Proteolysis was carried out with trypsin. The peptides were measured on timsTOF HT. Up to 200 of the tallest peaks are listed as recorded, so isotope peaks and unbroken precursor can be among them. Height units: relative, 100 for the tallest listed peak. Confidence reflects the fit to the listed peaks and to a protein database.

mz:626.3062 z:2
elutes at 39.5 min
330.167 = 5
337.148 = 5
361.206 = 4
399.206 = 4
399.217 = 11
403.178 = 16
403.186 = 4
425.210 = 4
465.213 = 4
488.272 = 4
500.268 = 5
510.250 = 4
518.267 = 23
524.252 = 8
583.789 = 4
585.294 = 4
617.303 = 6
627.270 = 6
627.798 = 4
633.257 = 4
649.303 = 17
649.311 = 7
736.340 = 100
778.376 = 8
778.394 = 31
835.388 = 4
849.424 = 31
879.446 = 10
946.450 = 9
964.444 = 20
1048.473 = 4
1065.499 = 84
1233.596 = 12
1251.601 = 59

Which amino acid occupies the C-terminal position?
Residue: arginine (R).

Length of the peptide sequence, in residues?
11 residues long.

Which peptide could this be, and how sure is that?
{"SVTDLSSYSHR": 0.99}

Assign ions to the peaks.
330.167,internal-TDL
399.206,y3
403.186,b4
425.210,y7++
524.252,y9-H2O++
585.294,b6-H2O
617.303,parent-H2O++
649.303,y5
736.340,y6
835.388,b8-H2O
849.424,y7
946.450,y8-H2O
964.444,y8
1048.473,y9-NH3
1065.499,y9
1251.601,parent

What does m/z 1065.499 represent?
The ion y9 gives the peak at m/z 1065.499; it corresponds to the last 9 residues (TDLSSYSHR), charge 1+.

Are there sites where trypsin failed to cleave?
None.

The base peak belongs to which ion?
The peak at m/z 736.340 comes from y6, that is, the last 6 residues (SSYSHR), charge 1+.